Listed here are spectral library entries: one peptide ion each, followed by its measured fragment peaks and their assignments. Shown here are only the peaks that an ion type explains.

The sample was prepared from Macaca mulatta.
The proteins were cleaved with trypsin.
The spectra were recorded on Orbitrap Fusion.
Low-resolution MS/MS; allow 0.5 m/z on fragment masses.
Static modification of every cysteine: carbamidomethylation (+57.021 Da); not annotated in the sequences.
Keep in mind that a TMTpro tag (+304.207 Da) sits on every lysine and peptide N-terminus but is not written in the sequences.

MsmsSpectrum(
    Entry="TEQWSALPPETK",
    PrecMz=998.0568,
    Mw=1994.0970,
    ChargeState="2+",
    productMz=[451.35, 552.24, 778.43, 849.40, 875.43, 936.48, 988.55, 1007.41, 1102.59, 1120.51, 1128.55, 1146.65],
    I=[4, 4, 5, 7, 100, 2, 4, 12, 2, 80, 3, 4],
    ann=["y1", "y2", "y4", "b4", "y5", "b5", "y6", "b6", "b7-18", "b7", "y8-18", "y8"]
)
P(correct): 0.99

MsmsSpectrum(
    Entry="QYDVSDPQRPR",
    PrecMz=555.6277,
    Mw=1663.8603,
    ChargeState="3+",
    productMz=[272.14, 327.23, 433.30, 477.81, 535.31, 596.38, 653.40, 654.36, 711.39, 768.44, 810.48, 1012.54],
    I=[4, 100, 4, 98, 31, 2, 10, 4, 70, 3, 2, 60],
    ann=["y2", "y5^2", "b1", "y8^2", "y9^2", "b2", "y5", "y5 M+1", "b3", "y6", "b4", "b6"]
)
P(correct): 0.99

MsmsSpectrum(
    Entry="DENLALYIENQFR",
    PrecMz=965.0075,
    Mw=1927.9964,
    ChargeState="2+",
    productMz=[420.29, 549.23, 564.25, 565.22, 663.28, 693.38, 776.21, 806.41, 847.48, 942.52, 955.95, 969.32, 1123.62, 1124.54, 1153.49, 1154.54, 1236.60, 1237.66, 1348.65, 1365.62, 1366.64, 1380.51, 1509.75, 1510.67],
    I=[55, 42, 72, 21, 36, 23, 29, 35, 100, 22, 41, 22, 47, 28, 63, 31, 55, 26, 26, 46, 31, 25, 43, 41],
    ann=["b1", "b2", "y4", "y4 M+1", "b3", "y5", "b4", "y6", "b5", "b6-18", "prec-18^2", "y7", "b7", "b7 M+1", "y9", "y9 M+1", "b8", "b8 M+1", "b9-17", "b9", "b9 M+1", "y11", "y12", "y12 M+1"]
)
P(correct): 0.99